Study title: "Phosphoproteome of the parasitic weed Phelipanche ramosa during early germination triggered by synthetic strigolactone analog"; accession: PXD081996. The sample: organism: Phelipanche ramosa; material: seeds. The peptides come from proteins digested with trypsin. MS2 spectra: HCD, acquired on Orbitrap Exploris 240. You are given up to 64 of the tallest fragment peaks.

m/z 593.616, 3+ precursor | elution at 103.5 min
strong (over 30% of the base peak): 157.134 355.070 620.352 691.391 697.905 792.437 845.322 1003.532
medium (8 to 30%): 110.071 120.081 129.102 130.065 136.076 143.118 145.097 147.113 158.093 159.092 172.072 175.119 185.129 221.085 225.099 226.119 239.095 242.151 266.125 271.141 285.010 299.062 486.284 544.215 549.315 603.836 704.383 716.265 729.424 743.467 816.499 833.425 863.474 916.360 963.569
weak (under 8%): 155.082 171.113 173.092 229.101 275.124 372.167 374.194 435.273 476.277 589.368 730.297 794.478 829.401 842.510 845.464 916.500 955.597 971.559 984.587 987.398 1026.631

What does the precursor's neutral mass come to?
It is 1777.826 Da, since (m/z − 1.00728) × 3 gives that value.

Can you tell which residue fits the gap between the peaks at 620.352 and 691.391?
Observed 71.039, residue mass 71.037, matched to alanine (A).

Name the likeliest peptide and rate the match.
1. HQYDWDAATAANFLR - 99%

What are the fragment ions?
Imm-H = 110.071; Imm-F = 120.081; Imm-Y = 136.076; y1-NH3 = 158.093; Imm-W = 159.092; y1 = 175.119; b2 = 266.125; y3 = 435.273; b4 = 544.215; y4 = 549.315; y5 = 620.352; y6 = 691.391; b5 = 730.297; y7 = 792.437; b6 = 845.322; y8-H2O = 845.464; y8 = 863.474; b7 = 916.360; y9-H2O = 916.500; b8 = 987.398

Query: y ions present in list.
y1, y3, y4, y5, y6, y7 and y8.

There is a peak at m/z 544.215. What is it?
mz=544.215; ion=b4; description=the first 4 residues (HQYD), charge 1+

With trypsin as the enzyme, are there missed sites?
Zero.